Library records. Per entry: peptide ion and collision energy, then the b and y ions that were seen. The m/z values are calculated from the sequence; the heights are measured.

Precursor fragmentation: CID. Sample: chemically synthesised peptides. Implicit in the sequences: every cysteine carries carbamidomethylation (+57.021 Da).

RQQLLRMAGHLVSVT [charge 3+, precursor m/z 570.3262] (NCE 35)
mz:219.134 ab:3 [y2]
mz:263.658 ab:1 [b4(2+)]
mz:285.167 ab:1 [b2]
mz:306.166 ab:2 [y3]
mz:328.192 ab:1 [y6(2+)]
mz:392.222 ab:1 [y8(2+)]
mz:398.251 ab:23 [b6(2+)]
mz:405.234 ab:2 [y4]
mz:413.226 ab:1 [b3]
mz:457.742 ab:1 [y9(2+)]
mz:463.771 ab:1 [b7(2+)]
mz:499.290 ab:7 [b8(2+)]
mz:518.318 ab:6 [y5]
mz:527.801 ab:5 [b9(2+)]
mz:592.334 ab:1 [y11(2+)]
mz:596.330 ab:64 [b10(2+)]
mz:639.394 ab:7 [b5]
mz:648.876 ab:1 [y12(2+)]
mz:652.872 ab:29 [b11(2+)]
mz:655.377 ab:2 [y6]
mz:702.406 ab:100 [b12(2+)]
mz:712.906 ab:1 [y13(2+)]
mz:745.922 ab:43 [b13(2+)]
mz:776.935 ab:1 [y14(2+)]
mz:783.436 ab:1 [y8]
mz:795.456 ab:41 [b14(2+)]
mz:795.495 ab:41 [b6]
mz:914.476 ab:1 [y9]
mz:926.535 ab:1 [b7]
mz:997.572 ab:1 [b8]
mz:1054.594 ab:1 [b9]
mz:1070.578 ab:1 [y10]

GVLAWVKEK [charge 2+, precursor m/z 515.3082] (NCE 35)
mz:147.113 ab:1 [y1]
mz:157.097 ab:5 [b2]
mz:252.163 ab:1 [y4(2+)]
mz:270.181 ab:24 [b3]
mz:276.155 ab:6 [y2]
mz:341.218 ab:10 [b4]
mz:345.203 ab:8 [y5(2+)]
mz:377.734 ab:1 [b7(2+)]
mz:380.721 ab:8 [y6(2+)]
mz:404.250 ab:11 [y3]
mz:437.263 ab:100 [y7(2+)]
mz:442.255 ab:1 [b8(2+)]
mz:486.797 ab:4 [y8(2+)]
mz:503.319 ab:25 [y4]
mz:527.298 ab:7 [b5]
mz:626.366 ab:8 [b6]
mz:689.398 ab:64 [y5]
mz:754.461 ab:1 [b7]
mz:760.435 ab:62 [y6]
mz:873.519 ab:27 [y7]
mz:883.504 ab:9 [b8]
mz:972.588 ab:1 [y8]

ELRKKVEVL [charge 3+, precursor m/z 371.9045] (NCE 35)
mz:132.102 ab:16 [y1]
mz:200.121 ab:1 [b3(2+)]
mz:231.170 ab:2 [y2]
mz:243.134 ab:1 [b2]
mz:264.169 ab:1 [b4(2+)]
mz:294.192 ab:1 [y5(2+)]
mz:328.216 ab:1 [b5(2+)]
mz:358.239 ab:1 [y6(2+)]
mz:360.213 ab:6 [y3]
mz:377.750 ab:1 [b6(2+)]
mz:399.235 ab:1 [b3]
mz:436.290 ab:1 [y7(2+)]
mz:491.806 ab:100 [b8(2+)]
mz:527.330 ab:1 [b4]
mz:587.376 ab:1 [y5]
mz:655.425 ab:1 [b5]
mz:715.471 ab:1 [y6]
mz:754.493 ab:1 [b6]
mz:883.536 ab:1 [b7]

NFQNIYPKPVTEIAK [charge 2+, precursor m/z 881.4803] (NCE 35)
mz:262.119 ab:1 [b2]
mz:331.234 ab:4 [y3]
mz:379.226 ab:1 [y7(2+)]
mz:390.177 ab:8 [b3]
mz:443.274 ab:1 [y8(2+)]
mz:460.277 ab:1 [y4]
mz:491.800 ab:1 [y9(2+)]
mz:503.261 ab:3 [b8(2+)]
mz:504.220 ab:14 [b4]
mz:551.788 ab:1 [b9(2+)]
mz:561.324 ab:5 [y5]
mz:573.332 ab:4 [y10(2+)]
mz:601.322 ab:5 [b10(2+)]
mz:617.304 ab:30 [b5]
mz:629.874 ab:2 [y11(2+)]
mz:660.393 ab:1 [y6]
mz:686.895 ab:5 [y12(2+)]
mz:716.367 ab:3 [b12(2+)]
mz:750.925 ab:22 [y13(2+)]
mz:757.445 ab:24 [y7]
mz:772.909 ab:1 [b13(2+)]
mz:780.367 ab:12 [b6]
mz:808.428 ab:2 [b14(2+)]
mz:824.459 ab:6 [y14(2+)]
mz:885.540 ab:1 [y8]
mz:982.593 ab:100 [y9]
mz:1005.515 ab:1 [b8]
mz:1102.568 ab:1 [b9]
mz:1145.656 ab:95 [y10]
mz:1201.636 ab:2 [b10]
mz:1258.741 ab:13 [y11]
mz:1302.684 ab:1 [b11]
mz:1372.783 ab:15 [y12]
mz:1431.727 ab:6 [b12]
mz:1500.842 ab:1 [y13]
mz:1544.811 ab:7 [b13]
mz:1615.848 ab:5 [b14]

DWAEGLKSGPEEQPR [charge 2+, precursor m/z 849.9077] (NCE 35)
mz:272.172 ab:3 [y2]
mz:302.114 ab:4 [b2]
mz:373.151 ab:3 [b3]
mz:400.230 ab:8 [y3]
mz:444.217 ab:1 [b8(2+)]
mz:450.215 ab:1 [y8(2+)]
mz:502.193 ab:2 [b4]
mz:514.262 ab:5 [y9(2+)]
mz:521.254 ab:1 [b10(2+)]
mz:529.273 ab:12 [y4]
mz:559.215 ab:5 [b5]
mz:570.804 ab:4 [y10(2+)]
mz:599.315 ab:15 [y11(2+)]
mz:650.296 ab:1 [b12(2+)]
mz:658.315 ab:1 [y5]
mz:663.836 ab:12 [y12(2+)]
mz:672.299 ab:15 [b6]
mz:699.355 ab:22 [y13(2+)]
mz:714.326 ab:1 [b13(2+)]
mz:755.368 ab:17 [y6]
mz:762.852 ab:1 [b14(2+)]
mz:792.394 ab:81 [y14(2+)]
mz:800.394 ab:2 [b7]
mz:812.390 ab:51 [y7]
mz:887.426 ab:13 [b8]
mz:899.422 ab:100 [y8]
mz:944.447 ab:4 [b9]
mz:1027.517 ab:47 [y9]
mz:1041.500 ab:1 [b10]
mz:1140.601 ab:7 [y10]
mz:1170.543 ab:4 [b11]
mz:1197.622 ab:20 [y11]
mz:1299.585 ab:4 [b12]
mz:1326.665 ab:6 [y12]
mz:1397.702 ab:3 [y13]
mz:1427.644 ab:4 [b13]
mz:1524.697 ab:1 [b14]

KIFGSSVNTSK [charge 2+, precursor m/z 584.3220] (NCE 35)
mz:234.145 ab:3 [y2]
mz:242.186 ab:7 [b2]
mz:267.158 ab:1 [b5(2+)]
mz:318.172 ab:1 [y6(2+)]
mz:335.193 ab:2 [y3]
mz:360.208 ab:1 [b7(2+)]
mz:389.255 ab:4 [b3]
mz:390.198 ab:1 [y8(2+)]
mz:417.229 ab:1 [b8(2+)]
mz:446.276 ab:2 [b4]
mz:449.235 ab:5 [y4]
mz:463.733 ab:1 [y9(2+)]
mz:467.753 ab:1 [b9(2+)]
mz:511.269 ab:1 [b10(2+)]
mz:520.275 ab:2 [y10(2+)]
mz:533.308 ab:2 [b5]
mz:548.304 ab:3 [y5]
mz:620.340 ab:1 [b6]
mz:635.336 ab:7 [y6]
mz:719.409 ab:3 [b7]
mz:722.368 ab:8 [y7]
mz:779.389 ab:31 [y8]
mz:833.452 ab:3 [b8]
mz:926.458 ab:100 [y9]
mz:934.499 ab:3 [b9]
mz:1021.531 ab:6 [b10]
mz:1039.542 ab:43 [y10]

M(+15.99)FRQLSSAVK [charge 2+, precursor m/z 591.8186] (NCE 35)
mz:246.145 ab:16 [y5(2+)]
mz:246.181 ab:16 [y2]
mz:295.111 ab:2 [b2]
mz:317.218 ab:10 [y3]
mz:346.681 ab:3 [b5(2+)]
mz:390.197 ab:5 [b6(2+)]
mz:404.250 ab:11 [y4]
mz:433.713 ab:8 [b7(2+)]
mz:444.767 ab:3 [y8(2+)]
mz:451.212 ab:18 [b3]
mz:469.232 ab:19 [b8(2+)]
mz:491.282 ab:12 [y5]
mz:518.301 ab:13 [y9(2+)]
mz:518.766 ab:13 [b9(2+)]
mz:579.271 ab:6 [b4]
mz:604.366 ab:4 [y6]
mz:692.355 ab:12 [b5]
mz:732.425 ab:6 [y7]
mz:779.387 ab:26 [b6]
mz:866.419 ab:12 [b7]
mz:888.526 ab:3 [y8]
mz:937.456 ab:71 [b8]
mz:1035.595 ab:6 [y9]
mz:1036.524 ab:100 [b9]

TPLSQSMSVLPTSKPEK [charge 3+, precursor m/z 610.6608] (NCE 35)
mz:187.108 ab:1 [y3(2+)]
mz:199.108 ab:3 [b2]
mz:251.155 ab:1 [y4(2+)]
mz:276.155 ab:1 [y2]
mz:312.192 ab:5 [b3]
mz:345.195 ab:1 [y6(2+)]
mz:373.208 ab:4 [y3]
mz:393.721 ab:42 [y7(2+)]
mz:399.224 ab:2 [b4]
mz:450.263 ab:12 [y8(2+)]
mz:499.798 ab:2 [y9(2+)]
mz:501.303 ab:2 [y4]
mz:527.282 ab:2 [b5]
mz:543.314 ab:3 [y10(2+)]
mz:588.335 ab:6 [y5]
mz:614.314 ab:1 [b6]
mz:652.350 ab:6 [y12(2+)]
mz:689.383 ab:7 [y6]
mz:716.379 ab:13 [y13(2+)]
mz:729.387 ab:1 [b14(2+)]
mz:745.355 ab:2 [b7]
mz:759.895 ab:47 [y14(2+)]
mz:777.913 ab:1 [b15(2+)]
mz:786.436 ab:100 [y7]
mz:816.437 ab:57 [y15(2+)]
mz:832.387 ab:7 [b8]
mz:842.435 ab:3 [b16(2+)]
mz:864.964 ab:9 [y16(2+)]
mz:899.520 ab:7 [y8]
mz:931.455 ab:24 [b9]
mz:998.588 ab:1 [y9]
mz:1044.539 ab:7 [b10]
mz:1085.620 ab:1 [y10]
mz:1216.661 ab:1 [y11]
mz:1303.693 ab:1 [y12]
mz:1329.672 ab:1 [b13]
mz:1457.767 ab:1 [b14]
mz:1518.783 ab:1 [y14]

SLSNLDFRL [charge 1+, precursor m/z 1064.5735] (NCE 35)
mz:402.198 ab:2 [b4]
mz:435.271 ab:100 [y3]
mz:515.282 ab:8 [b5]
mz:550.298 ab:3 [y4]
mz:630.309 ab:1 [b6]
mz:663.382 ab:4 [y5]
mz:777.378 ab:4 [b7]
mz:777.425 ab:4 [y6]
mz:864.457 ab:7 [y7]
mz:933.479 ab:36 [b8]
mz:977.541 ab:2 [y8]

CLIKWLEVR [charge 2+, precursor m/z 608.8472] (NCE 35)
mz:175.119 ab:7 [y1]
mz:258.154 ab:7 [b4(2+)]
mz:274.122 ab:78 [b2]
mz:274.187 ab:78 [y2]
mz:351.194 ab:2 [b5(2+)]
mz:387.206 ab:33 [b3]
mz:403.230 ab:16 [y3]
mz:415.748 ab:10 [y6(2+)]
mz:472.257 ab:17 [b7(2+)]
mz:472.290 ab:17 [y7(2+)]
mz:515.301 ab:12 [b4]
mz:516.314 ab:43 [y4]
mz:521.791 ab:13 [b8(2+)]
mz:701.380 ab:13 [b5]
mz:702.393 ab:92 [y5]
mz:814.464 ab:9 [b6]
mz:830.488 ab:65 [y6]
mz:943.507 ab:100 [b7]
mz:943.572 ab:100 [y7]
mz:1042.575 ab:24 [b8]

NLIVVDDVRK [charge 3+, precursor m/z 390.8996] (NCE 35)
mz:147.113 ab:9 [y1]
mz:152.111 ab:1 [y2(2+)]
mz:228.134 ab:12 [b2]
mz:259.158 ab:4 [y4(2+)]
mz:303.214 ab:5 [y2]
mz:341.218 ab:9 [b3]
mz:366.206 ab:11 [y6(2+)]
mz:402.282 ab:2 [y3]
mz:415.740 ab:27 [y7(2+)]
mz:440.287 ab:2 [b4]
mz:472.282 ab:100 [y8(2+)]
mz:512.793 ab:4 [b9(2+)]
mz:517.309 ab:4 [y4]
mz:528.824 ab:7 [y9(2+)]
mz:539.355 ab:2 [b5]
mz:632.336 ab:2 [y5]
mz:654.382 ab:1 [b6]
mz:731.405 ab:1 [y6]
mz:830.473 ab:1 [y7]